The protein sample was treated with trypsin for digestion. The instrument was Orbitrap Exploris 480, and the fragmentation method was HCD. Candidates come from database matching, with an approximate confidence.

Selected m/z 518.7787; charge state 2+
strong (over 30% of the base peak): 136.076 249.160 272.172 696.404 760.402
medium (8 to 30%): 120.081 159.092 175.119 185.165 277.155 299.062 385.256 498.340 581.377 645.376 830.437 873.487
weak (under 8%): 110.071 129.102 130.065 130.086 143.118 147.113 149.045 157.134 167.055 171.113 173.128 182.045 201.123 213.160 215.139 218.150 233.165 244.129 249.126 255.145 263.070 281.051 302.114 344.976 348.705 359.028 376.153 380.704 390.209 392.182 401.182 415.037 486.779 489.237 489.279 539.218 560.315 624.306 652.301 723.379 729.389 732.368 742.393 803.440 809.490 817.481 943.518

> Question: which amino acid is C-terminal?
R, that is, arginine.

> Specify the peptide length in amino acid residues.
The peptide is 8 residues long.

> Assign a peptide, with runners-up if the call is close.
YIDM[Oxidation]LIPR
Certainty: almost certain

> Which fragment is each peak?
175.119 = y1, 272.172 = y2, 385.256 = y3, 498.340 = y4, 645.376 = y5, 760.402 = y6, 380.704 = y6^2+, 873.487 = y7, 277.155 = b2, 392.182 = b3, 539.218 = b4, 652.301 = b5, 255.145 = y2-17, 581.377 = y5-64, 696.404 = y6-64, 742.393 = y6-18, 348.705 = y6-64^2+, 809.490 = y7-64, 249.160 = a2, 624.306 = a5, 486.779 = precursor-64^2+, 263.070 = int DM[Oxidation], 376.153 = int IDM[Oxidation], 489.237 = int IDM[Oxidation]L, 136.076 = imm Y

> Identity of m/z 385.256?
mz=385.256; ion=y3; description=the last 3 residues (IPR), charge 1+

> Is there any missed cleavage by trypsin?
Missed cleavages: none.

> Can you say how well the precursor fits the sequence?
Theoretical m/z 518.7784; mass error +0.5 ppm.

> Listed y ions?
y1, y2, y3, y4, y5, y6 and y7.